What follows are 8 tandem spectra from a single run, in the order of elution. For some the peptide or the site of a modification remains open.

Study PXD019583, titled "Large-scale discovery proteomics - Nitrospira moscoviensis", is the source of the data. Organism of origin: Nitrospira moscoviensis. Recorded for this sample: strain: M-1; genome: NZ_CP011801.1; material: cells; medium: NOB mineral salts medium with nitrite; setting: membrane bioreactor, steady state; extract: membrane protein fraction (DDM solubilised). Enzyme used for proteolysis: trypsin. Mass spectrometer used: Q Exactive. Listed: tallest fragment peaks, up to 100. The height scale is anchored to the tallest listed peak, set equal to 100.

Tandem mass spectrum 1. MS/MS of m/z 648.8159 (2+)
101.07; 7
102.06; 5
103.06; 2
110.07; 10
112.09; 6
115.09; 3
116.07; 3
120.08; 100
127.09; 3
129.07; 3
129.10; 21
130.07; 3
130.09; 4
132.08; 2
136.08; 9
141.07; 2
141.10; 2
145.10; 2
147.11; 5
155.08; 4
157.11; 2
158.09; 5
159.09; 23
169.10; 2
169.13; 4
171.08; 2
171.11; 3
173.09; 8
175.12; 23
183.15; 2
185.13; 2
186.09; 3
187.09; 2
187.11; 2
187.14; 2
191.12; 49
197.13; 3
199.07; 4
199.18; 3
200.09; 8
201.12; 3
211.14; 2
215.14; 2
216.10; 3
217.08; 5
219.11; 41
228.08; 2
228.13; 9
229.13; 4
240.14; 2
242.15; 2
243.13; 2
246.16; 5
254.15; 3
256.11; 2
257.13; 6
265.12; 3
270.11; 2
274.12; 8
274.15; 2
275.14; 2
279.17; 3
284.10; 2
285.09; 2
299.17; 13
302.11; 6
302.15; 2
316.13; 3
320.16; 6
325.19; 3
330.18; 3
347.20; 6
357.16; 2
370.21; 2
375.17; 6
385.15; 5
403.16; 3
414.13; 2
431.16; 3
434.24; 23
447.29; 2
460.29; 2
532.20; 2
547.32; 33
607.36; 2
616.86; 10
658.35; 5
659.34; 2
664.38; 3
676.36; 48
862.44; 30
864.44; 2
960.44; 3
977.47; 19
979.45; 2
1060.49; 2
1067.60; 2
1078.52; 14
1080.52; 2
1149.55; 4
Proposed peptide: QVM[Oxidation]EEAALAYR
Confidence: moderate, 80%
Other contenders: none
Marked peaks:
a1 101.07
Imm-E 102.06
Imm-R-NH3 112.09
Imm-Y 136.08
y1-H2O 157.11
y1-NH3 158.09
y1 175.12
b2 228.13
b3-H2O 357.16
b3 375.17
y6 664.38
Probably co-isolated: FATNWELSTAR (2+), giving b2 219.11, y2 246.16, b3 320.16, y3 347.20, y4 434.24, y5 547.32, y6 676.36, y7 862.44

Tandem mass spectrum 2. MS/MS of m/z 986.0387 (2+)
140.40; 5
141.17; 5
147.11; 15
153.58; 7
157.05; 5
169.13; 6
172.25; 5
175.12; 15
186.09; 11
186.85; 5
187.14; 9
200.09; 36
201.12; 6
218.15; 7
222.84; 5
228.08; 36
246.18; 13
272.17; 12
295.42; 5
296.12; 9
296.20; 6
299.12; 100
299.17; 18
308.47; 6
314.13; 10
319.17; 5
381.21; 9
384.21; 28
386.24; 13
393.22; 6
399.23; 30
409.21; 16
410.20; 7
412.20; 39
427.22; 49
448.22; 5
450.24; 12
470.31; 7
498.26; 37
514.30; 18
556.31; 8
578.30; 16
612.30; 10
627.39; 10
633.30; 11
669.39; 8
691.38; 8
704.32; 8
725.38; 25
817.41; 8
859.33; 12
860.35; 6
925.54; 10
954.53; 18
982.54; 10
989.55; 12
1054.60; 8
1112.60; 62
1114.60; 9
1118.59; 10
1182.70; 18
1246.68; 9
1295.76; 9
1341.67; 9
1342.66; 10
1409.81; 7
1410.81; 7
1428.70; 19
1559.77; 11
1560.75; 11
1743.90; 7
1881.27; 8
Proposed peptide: [Gln->pyro-Glu]-QTTLANLKEGQLIQGM[Oxidation]VK
Confidence: very strong, 99%
Other contenders: none
Molecular formula: C85H147N23O28S
Residues the ladder does not order: Q1-T3, G10-L12
Marked peaks:
y1 147.11
y2 246.18
b3-H2O 296.12
internal LAN 299.17
b3 314.13
y4-CH4SO 386.24
y3 393.22
a4 399.23
b4-H2O 409.21
b4 427.22
y4 450.24
b5 498.26
y5-CH4SO 514.30
y5 578.30
b6 612.30
y6 691.38
b7 725.38
y9-CH4SO 925.54
a9 954.53
b9 982.54
y9 989.55
y10 1118.59
y11 1246.68
y13-CH4SO 1409.81
y13-CH4SO isotope 1410.81

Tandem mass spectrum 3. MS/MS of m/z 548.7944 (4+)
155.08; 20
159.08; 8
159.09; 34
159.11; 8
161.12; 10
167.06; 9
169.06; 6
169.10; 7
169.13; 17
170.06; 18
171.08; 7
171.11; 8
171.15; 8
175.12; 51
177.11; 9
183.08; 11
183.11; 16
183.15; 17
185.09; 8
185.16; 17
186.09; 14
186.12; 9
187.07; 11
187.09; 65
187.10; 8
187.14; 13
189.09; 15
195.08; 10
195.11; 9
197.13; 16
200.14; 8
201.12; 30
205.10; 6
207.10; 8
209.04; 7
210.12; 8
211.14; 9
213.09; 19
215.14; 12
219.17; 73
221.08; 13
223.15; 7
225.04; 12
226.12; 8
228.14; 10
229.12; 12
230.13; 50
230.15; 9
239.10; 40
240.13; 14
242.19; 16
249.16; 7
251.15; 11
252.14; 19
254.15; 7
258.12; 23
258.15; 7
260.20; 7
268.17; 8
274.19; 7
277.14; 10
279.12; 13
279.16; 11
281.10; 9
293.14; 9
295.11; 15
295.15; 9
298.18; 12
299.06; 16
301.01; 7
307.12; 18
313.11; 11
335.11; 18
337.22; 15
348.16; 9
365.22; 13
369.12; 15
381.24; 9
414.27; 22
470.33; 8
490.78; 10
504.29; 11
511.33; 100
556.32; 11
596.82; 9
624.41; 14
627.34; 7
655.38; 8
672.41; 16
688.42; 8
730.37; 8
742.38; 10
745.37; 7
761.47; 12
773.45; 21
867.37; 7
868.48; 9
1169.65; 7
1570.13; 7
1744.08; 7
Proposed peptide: AWADLKQADEFGVHIPPGIK
Confidence: strong, 90%
Other contenders: none
Molecular formula: C102H154N26O28
Residues the ladder does not order: A1-W2, A3-V13, I19-K20
Marked peaks:
Imm-W 159.09
y3++ 159.11
a2 230.13
y2-H2O 242.19
b2 258.12
y2 260.20
y7++ 381.24
y4 414.27
y5 511.33
y6 624.41
y7 761.47

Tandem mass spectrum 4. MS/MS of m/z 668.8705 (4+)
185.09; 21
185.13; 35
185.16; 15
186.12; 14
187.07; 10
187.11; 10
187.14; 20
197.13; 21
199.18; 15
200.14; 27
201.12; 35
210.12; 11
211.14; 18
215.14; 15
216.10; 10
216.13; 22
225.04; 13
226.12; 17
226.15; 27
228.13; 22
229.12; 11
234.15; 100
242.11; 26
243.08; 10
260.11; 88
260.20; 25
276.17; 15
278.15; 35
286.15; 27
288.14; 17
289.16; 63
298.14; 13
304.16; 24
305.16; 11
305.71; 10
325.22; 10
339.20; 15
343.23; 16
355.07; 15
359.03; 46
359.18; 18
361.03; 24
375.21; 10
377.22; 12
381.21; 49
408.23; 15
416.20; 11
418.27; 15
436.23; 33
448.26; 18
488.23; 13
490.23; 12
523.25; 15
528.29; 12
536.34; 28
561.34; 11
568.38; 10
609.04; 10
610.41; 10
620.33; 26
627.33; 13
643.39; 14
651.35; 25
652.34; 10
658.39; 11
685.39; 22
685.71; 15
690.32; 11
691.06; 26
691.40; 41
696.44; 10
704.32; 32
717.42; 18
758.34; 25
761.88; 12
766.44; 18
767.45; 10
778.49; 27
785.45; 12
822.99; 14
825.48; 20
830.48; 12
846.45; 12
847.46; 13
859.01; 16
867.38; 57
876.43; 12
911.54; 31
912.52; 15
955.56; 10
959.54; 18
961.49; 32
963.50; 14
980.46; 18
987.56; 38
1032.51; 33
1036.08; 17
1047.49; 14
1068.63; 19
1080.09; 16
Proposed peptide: GVMQVSPGSNALIIRETETKLAVMK
Confidence: strong, 90%
Other contenders: none
Molecular formula: C115H202N32O36S2
Residues the ladder does not order: G1-M3, V5-S6, G8-A11, I13-K20, M24-K25
Marked peaks:
y2 278.15
b3 288.14
y3 377.22
b4 416.20
y4 448.26
y5 561.34
y19+++ 691.06
y13++ 766.44
y14++ 822.99
y18++ 987.56
y19++ 1036.08

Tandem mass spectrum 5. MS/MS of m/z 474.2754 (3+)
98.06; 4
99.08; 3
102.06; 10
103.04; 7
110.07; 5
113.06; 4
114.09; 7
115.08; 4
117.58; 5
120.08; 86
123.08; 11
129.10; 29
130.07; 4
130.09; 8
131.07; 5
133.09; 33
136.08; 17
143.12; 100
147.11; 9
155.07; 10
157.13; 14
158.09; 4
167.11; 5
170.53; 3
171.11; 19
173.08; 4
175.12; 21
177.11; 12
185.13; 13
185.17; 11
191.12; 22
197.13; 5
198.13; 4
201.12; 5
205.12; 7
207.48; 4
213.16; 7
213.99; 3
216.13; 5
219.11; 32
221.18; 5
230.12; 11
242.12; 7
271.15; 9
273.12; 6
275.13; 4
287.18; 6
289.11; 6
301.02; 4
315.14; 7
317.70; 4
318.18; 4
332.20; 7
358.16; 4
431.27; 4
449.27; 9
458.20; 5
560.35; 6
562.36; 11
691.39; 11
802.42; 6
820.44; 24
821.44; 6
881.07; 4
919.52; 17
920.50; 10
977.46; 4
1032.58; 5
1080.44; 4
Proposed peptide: GIFAIVEELSSKK
Confidence: very strong, 99%
Other contenders: none
Molecular formula: C65H109N15O20
Residues the ladder does not order: G1-I2, A4-I5, S10-K12
Marked peaks:
Imm-E 102.06
Imm-F 120.08
y1-H2O 129.10
y1-NH3 130.09
a2 143.12
y1 147.11
internal AI-CO 157.13
b2 171.11
internal AI 185.13
internal IV-CO 185.17
internal FA-CO 191.12
internal LS 201.12
internal IV 213.16
y4-H2O++ 216.13
internal FA 219.11
b3 318.18
internal IFA 332.20
internal VEE 358.16
y4-H2O 431.27
y4 449.27
y5 562.36
y6 691.39
y7-H2O 802.42
y7 820.44
y8 919.52

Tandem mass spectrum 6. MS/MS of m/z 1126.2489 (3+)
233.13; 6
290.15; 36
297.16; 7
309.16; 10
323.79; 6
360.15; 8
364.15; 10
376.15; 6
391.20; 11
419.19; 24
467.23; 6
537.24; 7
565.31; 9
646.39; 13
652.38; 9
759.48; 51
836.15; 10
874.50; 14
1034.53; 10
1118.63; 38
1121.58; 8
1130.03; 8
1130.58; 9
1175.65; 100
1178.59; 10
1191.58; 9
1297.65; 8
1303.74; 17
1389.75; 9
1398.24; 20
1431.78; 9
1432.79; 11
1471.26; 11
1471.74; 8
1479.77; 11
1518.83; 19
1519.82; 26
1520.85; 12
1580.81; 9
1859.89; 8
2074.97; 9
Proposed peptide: AFAEYGSFTTLRESAQVSGAKGPFDLSASLLR
Confidence: strong, 90%
Other contenders: none
Molecular formula: C151H234N40O48
Residues the ladder does not order: A1-A3, G6-V17, G19-A20, S27-R32
Marked peaks:
b3 290.15
internal PFD 360.15
internal AEY 364.15
a4 391.20
b4 419.19
y6 646.39
y12++ 652.38
y7 759.48
y8 874.50
y10 1118.63
y11 1175.65
b23++ 1178.59
y12 1303.74
y27-NH3++ 1389.75
y27++ 1398.24
y14 1431.78
y14 isotope 1432.79
y28-NH3++ 1471.26
y28++ 1479.77
y15 1518.83

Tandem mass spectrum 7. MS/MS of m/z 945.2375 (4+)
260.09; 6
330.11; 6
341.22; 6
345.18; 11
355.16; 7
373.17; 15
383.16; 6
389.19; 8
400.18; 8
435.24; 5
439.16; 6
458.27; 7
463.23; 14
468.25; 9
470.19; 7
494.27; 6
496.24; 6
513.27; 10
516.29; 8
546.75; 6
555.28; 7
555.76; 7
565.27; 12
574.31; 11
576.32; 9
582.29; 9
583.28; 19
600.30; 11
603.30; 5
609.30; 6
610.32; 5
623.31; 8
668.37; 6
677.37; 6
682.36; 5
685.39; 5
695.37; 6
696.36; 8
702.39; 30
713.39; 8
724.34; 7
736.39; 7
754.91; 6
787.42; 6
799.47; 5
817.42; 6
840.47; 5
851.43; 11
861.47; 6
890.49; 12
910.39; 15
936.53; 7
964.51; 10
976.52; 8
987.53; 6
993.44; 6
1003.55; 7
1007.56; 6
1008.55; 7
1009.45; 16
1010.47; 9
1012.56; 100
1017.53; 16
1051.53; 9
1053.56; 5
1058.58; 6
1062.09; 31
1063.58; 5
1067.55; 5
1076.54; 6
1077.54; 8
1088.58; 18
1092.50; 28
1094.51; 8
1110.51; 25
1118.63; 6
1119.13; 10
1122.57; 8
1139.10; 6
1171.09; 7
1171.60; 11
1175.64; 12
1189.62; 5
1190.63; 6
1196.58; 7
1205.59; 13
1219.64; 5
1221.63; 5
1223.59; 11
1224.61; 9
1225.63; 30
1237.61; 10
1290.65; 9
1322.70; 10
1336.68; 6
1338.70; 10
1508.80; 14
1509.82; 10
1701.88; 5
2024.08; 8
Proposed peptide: GSDIVHDADVTILTPDLHIATLDKDASLDIEM[Oxidation]TVK
Confidence: very strong, 99%
Other contenders: none
Molecular formula: C163H269N41O59S
Residues the ladder does not order: G1-D3, V5-H6, A8-D9, P15-A20, T21-K24, M32-K35
Marked peaks:
b3 260.09
a4 345.18
b4-H2O 355.16
b4 373.17
b8-H2O++ 389.19
internal HDAD 439.16
internal PDLH 463.23
y4 494.27
b11-H2O++ 546.75
b11++ 555.76
internal PDLHI 576.32
b12-H2O++ 603.30
b6 609.30
y5 623.31
b20+++ 695.37
b7 724.34
y6 736.39
y7-CH4SO 787.42
y7 851.43
b9 910.39
y8 964.51
b28+++ 976.52
b10 1009.45
y9 1051.53
y10-CH4SO 1058.58
b11-H2O 1092.50
b11 1110.51
y10 1122.57
y21-CH4SO++ 1139.10
y21++ 1171.09
y21++ isotope 1171.60
b12-H2O 1205.59
y22++ 1221.63
b12 1223.59
y11 1237.61
b13 1336.68

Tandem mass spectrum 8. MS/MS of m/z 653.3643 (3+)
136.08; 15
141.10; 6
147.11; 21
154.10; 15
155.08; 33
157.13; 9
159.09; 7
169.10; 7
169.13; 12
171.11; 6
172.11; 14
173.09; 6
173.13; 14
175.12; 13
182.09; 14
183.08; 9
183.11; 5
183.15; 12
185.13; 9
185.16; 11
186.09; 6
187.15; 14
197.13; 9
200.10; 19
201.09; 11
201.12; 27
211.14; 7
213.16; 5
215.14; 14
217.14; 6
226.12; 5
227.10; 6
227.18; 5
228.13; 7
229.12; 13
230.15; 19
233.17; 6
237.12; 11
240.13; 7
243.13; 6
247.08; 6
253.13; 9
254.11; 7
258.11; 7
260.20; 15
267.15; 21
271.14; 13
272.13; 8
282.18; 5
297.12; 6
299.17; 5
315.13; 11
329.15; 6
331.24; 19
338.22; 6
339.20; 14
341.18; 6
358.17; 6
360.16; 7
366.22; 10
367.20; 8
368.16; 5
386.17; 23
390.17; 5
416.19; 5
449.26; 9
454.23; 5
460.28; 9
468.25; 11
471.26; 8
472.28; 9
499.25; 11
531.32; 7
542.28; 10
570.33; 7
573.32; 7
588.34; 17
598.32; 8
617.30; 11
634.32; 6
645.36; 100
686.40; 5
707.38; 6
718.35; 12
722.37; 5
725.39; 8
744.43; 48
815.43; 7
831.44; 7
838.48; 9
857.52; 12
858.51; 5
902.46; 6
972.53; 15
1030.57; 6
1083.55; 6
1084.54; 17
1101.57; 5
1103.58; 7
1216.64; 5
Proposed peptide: QAAITKELMDIVGGAEALK
Confidence: very strong, 99%
Other contenders: none
Molecular formula: C85H148N22O28S
Residues the ladder does not order: Q1-A2, I4-L8
Marked peaks:
y1 147.11
internal AI-CO 157.13
a2 172.11
internal AE-CO 173.09
b2-H2O 182.09
b2-NH3 183.08
internal AI 185.13
internal IV-CO 185.16
internal GGA 186.09
internal IT-CO 187.15
internal IT-H2O 197.13
b2 200.10
internal AE 201.09
internal DI-CO 201.12
internal IV 213.16
internal IT 215.14
internal DI 229.12
internal TK 230.15
internal EL 243.13
internal MD 247.08
b3-H2O 253.13
b3-NH3 254.11
internal GAE 258.11
y2 260.20
b3 271.14
internal AEA 272.13
internal GGAE 315.13
internal GAEA 329.15
y3 331.24
internal LMD 360.16
b4-H2O 366.22
b4-NH3 367.20
y4 460.28
b5-NH3 468.25
internal ITKE 472.28
y5 531.32
b10-H2O++ 542.28
y6-H2O 570.33
y6 588.34
y7 645.36
b7-NH3 725.39
y8 744.43
b8-NH3 838.48
y9 857.52
y10 972.53
b10-H2O 1083.55
b10-NH3 1084.54
b10 1101.57
y11 1103.58